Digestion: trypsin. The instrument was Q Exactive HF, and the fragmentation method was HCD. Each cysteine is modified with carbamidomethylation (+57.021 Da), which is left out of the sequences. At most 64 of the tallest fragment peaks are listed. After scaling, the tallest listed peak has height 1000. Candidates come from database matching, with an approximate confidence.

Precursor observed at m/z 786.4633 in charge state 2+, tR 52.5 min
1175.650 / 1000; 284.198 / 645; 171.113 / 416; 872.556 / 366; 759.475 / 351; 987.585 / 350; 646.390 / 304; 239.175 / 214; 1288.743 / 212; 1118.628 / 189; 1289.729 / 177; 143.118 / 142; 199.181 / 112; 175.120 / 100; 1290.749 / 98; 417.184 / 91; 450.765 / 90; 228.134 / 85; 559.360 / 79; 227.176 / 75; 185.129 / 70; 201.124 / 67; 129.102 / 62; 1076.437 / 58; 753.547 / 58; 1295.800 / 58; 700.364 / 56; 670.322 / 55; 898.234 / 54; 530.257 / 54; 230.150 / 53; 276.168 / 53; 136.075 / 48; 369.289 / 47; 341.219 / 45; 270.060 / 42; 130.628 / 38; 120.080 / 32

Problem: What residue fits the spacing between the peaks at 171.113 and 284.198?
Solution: The step is 113.085; leucine or isoleucine (L/I) has residue mass 113.084 and matches it.

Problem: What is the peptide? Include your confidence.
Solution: VALLGMDILSALVTR, probability 0.99

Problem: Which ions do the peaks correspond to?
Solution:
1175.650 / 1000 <y11+>; 284.198 / 645 <b3+>; 171.113 / 416 <b2+>; 872.556 / 366 <y8+>; 759.475 / 351 <y7+>; 987.585 / 350 <y9+>; 646.390 / 304 <y6+>; 239.175 / 214 <?>; 1288.743 / 212 <y12+>; 1118.628 / 189 <y10+>; 1289.729 / 177 <?>; 143.118 / 142 <a2+>; 199.181 / 112 <int LL-CO>; 175.120 / 100 <y1+>; 1290.749 / 98 <?>; 417.184 / 91 <int LGMD>; 450.765 / 90 <?>; 228.134 / 85 <?>; 559.360 / 79 <y5+>; 227.176 / 75 <int LL>; 185.129 / 70 <int AL>; 201.124 / 67 <int LS>; 129.102 / 62 <?>; 1076.437 / 58 <?>; 753.547 / 58 <?>; 1295.800 / 58 <?>; 700.364 / 56 <?>; 670.322 / 55 <?>; 898.234 / 54 <?>; 530.257 / 54 <?>; 230.150 / 53 <?>; 276.168 / 53 <y2+>; 136.075 / 48 <?>; 369.289 / 47 <?>; 341.219 / 45 <?>; 270.060 / 42 <?>; 130.628 / 38 <?>; 120.080 / 32 <?>

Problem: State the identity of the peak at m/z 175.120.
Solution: m/z 175.120: y1+, the last residue (R), charge 1+.